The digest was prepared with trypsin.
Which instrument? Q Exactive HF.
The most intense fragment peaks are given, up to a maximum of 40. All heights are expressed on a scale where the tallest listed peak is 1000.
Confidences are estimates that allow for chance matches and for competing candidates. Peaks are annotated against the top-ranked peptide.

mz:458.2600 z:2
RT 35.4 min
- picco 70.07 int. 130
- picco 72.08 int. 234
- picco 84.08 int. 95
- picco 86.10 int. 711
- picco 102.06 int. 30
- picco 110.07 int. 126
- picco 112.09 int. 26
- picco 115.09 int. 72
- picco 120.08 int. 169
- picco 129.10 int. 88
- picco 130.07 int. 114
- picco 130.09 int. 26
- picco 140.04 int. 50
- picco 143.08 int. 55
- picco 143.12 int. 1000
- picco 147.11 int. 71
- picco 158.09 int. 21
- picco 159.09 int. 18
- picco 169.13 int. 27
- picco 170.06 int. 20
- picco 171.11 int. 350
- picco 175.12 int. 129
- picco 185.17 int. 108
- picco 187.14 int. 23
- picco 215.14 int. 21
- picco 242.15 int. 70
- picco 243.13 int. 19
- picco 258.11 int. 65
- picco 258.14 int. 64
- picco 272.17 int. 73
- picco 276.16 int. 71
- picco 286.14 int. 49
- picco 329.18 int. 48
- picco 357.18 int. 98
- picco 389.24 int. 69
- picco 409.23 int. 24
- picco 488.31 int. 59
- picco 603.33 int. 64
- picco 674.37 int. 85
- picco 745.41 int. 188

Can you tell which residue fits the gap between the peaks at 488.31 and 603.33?
The gap comes to 115.02. The residue that fits is aspartate (D), residue mass 115.03.

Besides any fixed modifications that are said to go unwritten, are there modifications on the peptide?
No reportable modification.

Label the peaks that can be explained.
72.08 V immonium | 84.08 K-NH3 immonium | 86.10 L/I immonium | 102.06 E immonium | 115.09 AA-CO internal | 129.10 y1-H2O | 130.09 y1-NH3 | 143.08 AA internal | 143.12 a2 | 147.11 y1 | 171.11 b2 | 215.14 IE-CO internal | 242.15 b3 | 243.13 IE internal | 258.11 AAD internal | 258.14 y2-H2O | 276.16 y2 | 286.14 ADV internal | 357.18 AADV internal | 389.24 y3 | 488.31 y4 | 603.33 y5 | 674.37 y6 | 745.41 y7

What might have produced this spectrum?
GLAADVIEK
Est. probability: 99%
Not ruled out: none close

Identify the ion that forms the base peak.
Ion: a2. m/z: 143.12. Corresponds to the first 2 residues (GL), charge 1+, minus CO.

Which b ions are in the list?
b2 and b3.

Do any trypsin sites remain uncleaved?
No, none.

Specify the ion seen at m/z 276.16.
The peak at m/z 276.16 comes from y2, that is, the last 2 residues (EK), charge 1+.